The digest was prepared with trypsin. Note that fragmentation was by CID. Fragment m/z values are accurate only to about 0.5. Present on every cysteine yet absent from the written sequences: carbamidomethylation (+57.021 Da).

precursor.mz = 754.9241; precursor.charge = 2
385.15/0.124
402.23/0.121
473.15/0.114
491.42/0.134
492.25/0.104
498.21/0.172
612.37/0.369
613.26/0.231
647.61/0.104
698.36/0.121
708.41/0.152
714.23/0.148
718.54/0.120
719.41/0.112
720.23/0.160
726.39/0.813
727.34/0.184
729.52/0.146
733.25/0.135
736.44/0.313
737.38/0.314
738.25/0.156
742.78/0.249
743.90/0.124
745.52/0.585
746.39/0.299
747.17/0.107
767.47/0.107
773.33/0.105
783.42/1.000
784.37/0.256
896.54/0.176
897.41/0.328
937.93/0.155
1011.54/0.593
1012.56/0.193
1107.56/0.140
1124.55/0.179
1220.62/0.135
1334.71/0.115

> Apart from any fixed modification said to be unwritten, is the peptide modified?
No, there is none to report.

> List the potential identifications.
VDVAIDLGNPLLNR
Estimated probability: 0.99
Alternative assignments: none

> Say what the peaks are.
402.23: y3 | 612.37: y5 | 783.42: y7 | 896.54: y8 | 1011.54: y9 | 1124.55: y10 | 385.15: b4 | 498.21: b5 | 613.26: b6 | 897.41: b9 | 1107.56: b11 | 1220.62: b12 | 1334.71: b13 | 698.36: a7 | 708.41: b7-H2O or y6-H2O | 726.39: y6 or b7 | 745.52: parent-H2O 2+ | 784.37: y7 isotope | 1012.56: y9 isotope

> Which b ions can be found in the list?
b4, b5, b6, b9, b11, b12 and b13.

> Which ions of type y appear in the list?
y3, y5, y7, y8, y9 and y10.

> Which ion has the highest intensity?
For m/z 783.42, the assignment is y7: the last 7 residues (GNPLLNR), charge 1+.